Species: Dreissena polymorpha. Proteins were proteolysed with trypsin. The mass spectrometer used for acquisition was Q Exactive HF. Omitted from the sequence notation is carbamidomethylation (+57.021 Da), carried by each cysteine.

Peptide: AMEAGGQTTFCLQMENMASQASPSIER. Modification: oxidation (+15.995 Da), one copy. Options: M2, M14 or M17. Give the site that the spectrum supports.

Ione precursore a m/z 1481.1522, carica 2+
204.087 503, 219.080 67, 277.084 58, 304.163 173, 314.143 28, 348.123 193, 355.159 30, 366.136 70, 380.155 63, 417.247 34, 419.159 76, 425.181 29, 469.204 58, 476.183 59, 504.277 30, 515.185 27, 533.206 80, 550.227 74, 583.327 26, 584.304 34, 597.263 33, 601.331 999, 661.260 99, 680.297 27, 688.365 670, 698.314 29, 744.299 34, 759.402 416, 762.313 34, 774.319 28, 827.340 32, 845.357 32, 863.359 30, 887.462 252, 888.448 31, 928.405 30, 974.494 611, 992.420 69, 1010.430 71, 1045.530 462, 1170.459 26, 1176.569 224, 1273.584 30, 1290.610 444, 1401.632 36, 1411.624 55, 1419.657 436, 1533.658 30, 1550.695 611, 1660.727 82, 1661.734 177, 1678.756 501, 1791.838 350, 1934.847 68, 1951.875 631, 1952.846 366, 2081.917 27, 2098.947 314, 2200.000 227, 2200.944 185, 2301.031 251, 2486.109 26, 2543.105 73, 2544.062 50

Answer: M2 (AM[+15.9949]EAGGQTTFCLQMENMASQASPSIER). Compatible with y_14 at 1550.695, y_15 at 1678.756 and y_17 at 1951.875: M2. Not compatible: M14. The evidence from y_14 at 1550.695, y_15 at 1678.756 and y_17 at 1951.875 fits M2 and not M17.

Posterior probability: 0.99
Marked peaks:
y_2	304.16
y_3	417.25
y_4	504.28
y_5	601.33
y_6	688.37
y_7	759.40
y_8	887.46
y_9	974.49
y_10	1045.53
y_11	1176.57
y_12	1290.61
y_13	1419.66
y_14	1550.70
y_15	1678.76
y_16	1791.84
y_17	1951.88
y_18	2098.95
y_19	2200.00
y_20	2301.03
y_22	2486.11
b_2	219.08
b_3	348.12
b_4	419.16
b_5	476.18
b_6	533.21
b_7	661.26
b_8	762.31
b_9	863.36
b_10	1010.43
b_11	1170.46
y_5-18	583.33
y_5-17	584.30
y_12-17	1273.58
y_13-18	1401.63
y_14-17	1533.66
y_15-18	1660.73
y_15-17	1661.73
y_17-17	1934.85
y_18-17	2081.92
b_4-64	355.16
b_6-64	469.20
b_7-64	597.26
b_8-64	698.31
b_8-18	744.30
b_9-18	845.36
b_10-18	992.42
int M[+15.9949]E	277.08